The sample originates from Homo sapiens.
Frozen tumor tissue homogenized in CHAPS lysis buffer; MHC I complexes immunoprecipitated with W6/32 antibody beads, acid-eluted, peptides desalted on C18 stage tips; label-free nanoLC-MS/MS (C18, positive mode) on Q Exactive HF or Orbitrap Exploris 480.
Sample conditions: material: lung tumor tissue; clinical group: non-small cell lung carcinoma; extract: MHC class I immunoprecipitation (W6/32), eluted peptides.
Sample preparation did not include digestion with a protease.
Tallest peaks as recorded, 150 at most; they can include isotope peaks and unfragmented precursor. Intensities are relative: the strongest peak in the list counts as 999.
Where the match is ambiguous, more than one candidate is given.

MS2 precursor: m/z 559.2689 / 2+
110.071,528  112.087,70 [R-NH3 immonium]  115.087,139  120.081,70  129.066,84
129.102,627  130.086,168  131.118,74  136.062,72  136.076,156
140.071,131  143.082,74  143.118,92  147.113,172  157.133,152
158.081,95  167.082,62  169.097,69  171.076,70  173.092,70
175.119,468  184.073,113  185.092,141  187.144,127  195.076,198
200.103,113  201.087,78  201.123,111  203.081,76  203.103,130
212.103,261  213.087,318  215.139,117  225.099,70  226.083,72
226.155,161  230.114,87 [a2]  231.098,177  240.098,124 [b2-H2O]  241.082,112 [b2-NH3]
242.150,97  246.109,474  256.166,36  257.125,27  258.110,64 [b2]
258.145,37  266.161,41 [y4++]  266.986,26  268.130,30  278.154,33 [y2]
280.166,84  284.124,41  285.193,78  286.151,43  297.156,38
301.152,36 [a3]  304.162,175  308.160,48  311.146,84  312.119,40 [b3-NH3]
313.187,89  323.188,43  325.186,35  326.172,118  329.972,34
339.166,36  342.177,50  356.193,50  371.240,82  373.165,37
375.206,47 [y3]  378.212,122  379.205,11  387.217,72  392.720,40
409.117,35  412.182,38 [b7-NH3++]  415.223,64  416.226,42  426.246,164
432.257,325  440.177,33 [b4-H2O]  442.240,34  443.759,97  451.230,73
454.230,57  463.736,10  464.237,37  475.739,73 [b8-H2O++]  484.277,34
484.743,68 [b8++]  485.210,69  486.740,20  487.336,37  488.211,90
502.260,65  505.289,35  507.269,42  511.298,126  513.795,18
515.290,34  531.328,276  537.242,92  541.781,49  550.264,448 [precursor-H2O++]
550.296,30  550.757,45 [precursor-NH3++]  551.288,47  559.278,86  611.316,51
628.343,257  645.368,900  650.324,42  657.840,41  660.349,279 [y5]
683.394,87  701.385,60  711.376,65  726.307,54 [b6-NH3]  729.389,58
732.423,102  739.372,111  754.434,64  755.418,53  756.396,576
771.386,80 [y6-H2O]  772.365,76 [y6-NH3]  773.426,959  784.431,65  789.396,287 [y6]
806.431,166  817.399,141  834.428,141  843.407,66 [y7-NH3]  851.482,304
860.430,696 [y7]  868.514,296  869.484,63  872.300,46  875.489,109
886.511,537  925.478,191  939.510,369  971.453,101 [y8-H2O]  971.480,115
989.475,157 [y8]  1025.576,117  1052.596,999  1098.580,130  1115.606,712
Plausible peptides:
1. QEAEERPKM - very likely
Modifications: none
Formula: C45H76N14O17S
Calculated mass: 1116.5234 Da
Intensity explained: 15%
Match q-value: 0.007
Precursor neutral mass: 1116.523 Da
Stretches of unproven order: none